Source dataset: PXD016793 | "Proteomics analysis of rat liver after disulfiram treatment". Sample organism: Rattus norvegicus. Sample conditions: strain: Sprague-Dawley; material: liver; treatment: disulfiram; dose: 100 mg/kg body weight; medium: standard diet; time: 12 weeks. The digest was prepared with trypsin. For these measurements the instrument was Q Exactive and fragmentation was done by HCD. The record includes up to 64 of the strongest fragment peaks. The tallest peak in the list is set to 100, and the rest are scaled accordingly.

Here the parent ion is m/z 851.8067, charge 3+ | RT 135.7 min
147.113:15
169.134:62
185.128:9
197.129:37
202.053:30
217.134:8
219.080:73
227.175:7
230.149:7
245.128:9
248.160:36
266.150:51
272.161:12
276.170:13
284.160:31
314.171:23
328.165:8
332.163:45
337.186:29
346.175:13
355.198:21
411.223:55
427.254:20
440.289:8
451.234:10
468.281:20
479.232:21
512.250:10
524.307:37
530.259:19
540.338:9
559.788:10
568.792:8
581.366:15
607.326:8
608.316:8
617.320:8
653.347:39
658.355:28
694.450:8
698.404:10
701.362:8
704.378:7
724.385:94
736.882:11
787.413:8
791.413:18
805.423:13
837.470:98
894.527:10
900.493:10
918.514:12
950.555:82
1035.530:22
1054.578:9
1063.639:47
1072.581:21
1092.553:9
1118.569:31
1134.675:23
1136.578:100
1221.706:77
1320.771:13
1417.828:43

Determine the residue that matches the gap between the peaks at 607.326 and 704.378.
The step is 97.052; proline (P) has residue mass 97.053 and matches it.

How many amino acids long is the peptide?
23 residues in total.

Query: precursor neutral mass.
2552.398 Da; that is (m/z − 1.00728) times 3.

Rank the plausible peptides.
- AM(+15.99)IFKPSPFTPVSALLLAEIYTK | 0.99

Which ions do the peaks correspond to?
1136.578 b10 | 837.470 y7 | 724.385 y6 | 950.555 y8 | 1221.706 y11 | 219.080 b2 | 169.134 internal PV-CO | 411.223 y3 | 266.150 internal PVS-H2O | 1063.639 y9 | 332.163 b3 | 1417.828 y13 | 653.347 y5 | 524.307 y4 | 197.129 internal PV | 248.160 y2 | 1118.569 b10-H2O | 284.160 internal PVS | 1134.675 y10 | 314.171 internal LAE | 1035.530 b9 | 1072.581 b10-CH4SO | 355.198 internal PVSA | 479.232 b4 | 468.281 internal PVSAL | 427.254 internal LLAE | 530.259 internal PSPFT | 791.413 b7 | 581.366 internal PVSALL | 147.113 y1 | 346.175 internal PFT | 1320.771 y12 | 276.170 internal FK | 272.161 internal SAL | 736.882 b14-H2O++ | 451.234 a4 | 559.788 b10-H2O++ | 245.128 internal PF | 185.128 internal AL | 608.316 b11-H2O++ | 568.792 b10++ | 617.320 b11++ | 701.362 b13-H2O++ | 328.165 internal PFT-H2O | 607.326 b5 | 217.134 internal PF-CO | 230.149 y2-H2O | 227.175 internal LL | 704.378 b6

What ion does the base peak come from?
The peak at m/z 1136.578 comes from b10, that is, the first 10 residues (AMIFKPSPFT), charge 1+.